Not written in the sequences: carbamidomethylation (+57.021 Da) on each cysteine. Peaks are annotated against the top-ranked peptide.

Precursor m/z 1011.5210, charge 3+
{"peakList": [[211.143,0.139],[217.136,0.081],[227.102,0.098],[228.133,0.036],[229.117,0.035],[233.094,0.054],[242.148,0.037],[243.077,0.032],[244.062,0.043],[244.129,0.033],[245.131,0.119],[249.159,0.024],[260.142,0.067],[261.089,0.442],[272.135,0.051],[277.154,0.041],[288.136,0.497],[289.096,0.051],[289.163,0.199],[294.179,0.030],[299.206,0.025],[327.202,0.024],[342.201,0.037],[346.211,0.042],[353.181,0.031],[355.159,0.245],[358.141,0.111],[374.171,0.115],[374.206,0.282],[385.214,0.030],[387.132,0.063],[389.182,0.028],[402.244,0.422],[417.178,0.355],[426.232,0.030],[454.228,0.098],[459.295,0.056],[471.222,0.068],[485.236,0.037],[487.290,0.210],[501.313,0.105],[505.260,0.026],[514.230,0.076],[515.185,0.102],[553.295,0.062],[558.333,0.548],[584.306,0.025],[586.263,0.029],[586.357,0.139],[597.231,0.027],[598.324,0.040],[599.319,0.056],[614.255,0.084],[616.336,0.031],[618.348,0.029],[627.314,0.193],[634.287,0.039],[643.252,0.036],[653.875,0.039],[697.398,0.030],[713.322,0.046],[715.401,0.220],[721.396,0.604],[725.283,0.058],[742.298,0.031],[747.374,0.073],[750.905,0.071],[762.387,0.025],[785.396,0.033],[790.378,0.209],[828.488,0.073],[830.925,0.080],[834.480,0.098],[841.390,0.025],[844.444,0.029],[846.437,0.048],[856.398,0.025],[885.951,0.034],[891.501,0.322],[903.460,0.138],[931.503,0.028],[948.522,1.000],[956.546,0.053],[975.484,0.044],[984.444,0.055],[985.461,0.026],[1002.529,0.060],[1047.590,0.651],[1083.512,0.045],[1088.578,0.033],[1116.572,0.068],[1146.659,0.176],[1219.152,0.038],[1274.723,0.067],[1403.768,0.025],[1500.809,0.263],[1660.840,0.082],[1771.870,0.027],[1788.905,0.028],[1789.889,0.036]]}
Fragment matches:
289.163	y(2)+ +NR
402.244	y(3)+ +L
501.313	y(4)+ +V
558.333	y(5)+ +G
721.396	y(6)+ +Y
834.480	y(7)+ +I
891.501	y(8)+ +G
948.522	y(9)+ +G
1047.590	y(10)+ +V
1146.659	y(11)+ +V
1274.723	y(12)+ +Q
1403.768	y(13)+ +E
1500.809	y(14)+ +P
750.905	y(14)++
1660.840	y(15)+ +C
830.925	y(15)++
1788.905	y(16)+ +Q
288.136	b(2)+ +(+43.01)-LM
417.178	b(3)+ +E
514.230	b(4)+ +P
627.314	b(5)+ +I
790.378	b(6)+ +Y
903.460	b(7)+ +L
1002.529	b(8)+ +V
272.135	y(2)-NH3+
385.214	y(3)-NH3+
931.503	y(9)-NH3+
1771.870	y(16)-NH3+
885.951	y(16)-H2O++
260.142	a(2)+
389.182	a(3)+
599.319	a(5)+
762.387	a(6)+
211.143	internal PI
227.102	internal EP
228.133	internal QV
229.117	internal VE
233.094	internal ME-CO
242.148	internal IQ
243.077	internal ME-H2O
249.159	internal IY-CO
261.089	internal ME
277.154	internal IY
289.096	internal QC
327.202	internal QVV
342.201	internal LVE
355.159	internal PEQ
358.141	internal MEP
374.206	internal PIY
387.132	internal CPE
454.228	internal PEQV
471.222	internal MEPI
487.290	internal PIYL
505.260	internal YLVE
553.295	internal PEQVV
586.357	internal PIYLV
715.401	internal PIYLVE
Peptide call: (+43.01)-LMEPIYLVEIQCPEQVVGGIYGVLNR
Certainty: 0.99
Modifications: carbamylation on the N-terminus
Mass error: -3.3 ppm
Explained intensity: 82%
Bonds covered: 22 of 25
Protein: Elongation factor 2 (EEF2, P13639)
Residues: 740-765
Taxon: Homo sapiens
Stretches of unproven order: L1-M2, E9-I10, N25-R26

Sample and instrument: The sample originates from Homo sapiens. Recorded for this sample: material: glioblastoma cell line cells. The fragmentation method was HCD.